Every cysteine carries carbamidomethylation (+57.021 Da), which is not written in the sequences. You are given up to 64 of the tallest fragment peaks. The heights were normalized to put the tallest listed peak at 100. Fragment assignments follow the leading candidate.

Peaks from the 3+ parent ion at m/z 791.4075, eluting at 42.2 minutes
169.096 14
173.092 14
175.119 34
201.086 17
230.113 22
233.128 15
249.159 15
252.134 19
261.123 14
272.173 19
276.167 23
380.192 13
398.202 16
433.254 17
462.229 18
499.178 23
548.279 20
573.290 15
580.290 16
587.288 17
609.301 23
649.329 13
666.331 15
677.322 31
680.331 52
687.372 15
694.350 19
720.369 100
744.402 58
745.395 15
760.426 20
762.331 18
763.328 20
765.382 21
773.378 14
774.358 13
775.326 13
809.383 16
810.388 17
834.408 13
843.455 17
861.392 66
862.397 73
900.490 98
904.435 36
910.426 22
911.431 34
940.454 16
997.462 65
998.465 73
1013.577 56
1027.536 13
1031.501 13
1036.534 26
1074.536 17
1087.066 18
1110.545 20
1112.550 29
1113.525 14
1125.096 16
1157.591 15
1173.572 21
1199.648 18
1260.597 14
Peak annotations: y1 +R 175.119, y2 +P 272.173, y7 687.372, y8 +G 744.402, y10 +GV 900.490, y11 +L 1013.577, y12 +W 1199.648, b2 +AE 201.086, b12 1173.572, b12^2 587.288, b13^2 +W 680.331, b15^2 +LG 765.382, y21-NH3^2 1027.536, b17-H2O^2 834.408, a2 173.092, int ASA 230.113
Candidate peptides:
1. AETGPGAHTITHWLGVGSASAVPR (90%)
Mods: none
Formula: C104H162N32O32
Theoretical neutral mass: 2371.2033 Da
Explained intensity: 29%
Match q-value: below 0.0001
Protein: PPM-type phosphatase domain-containing protein (FRAAL3896, Q0RIX6)
Order not shown by the fragments: A1-E2, T3-H12, S18-V22

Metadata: The sample was sourced from Frankia alni ACN14a. Sample details: strain: ACN14a. Digestion enzyme: trypsin. MS/MS acquired on Q Exactive.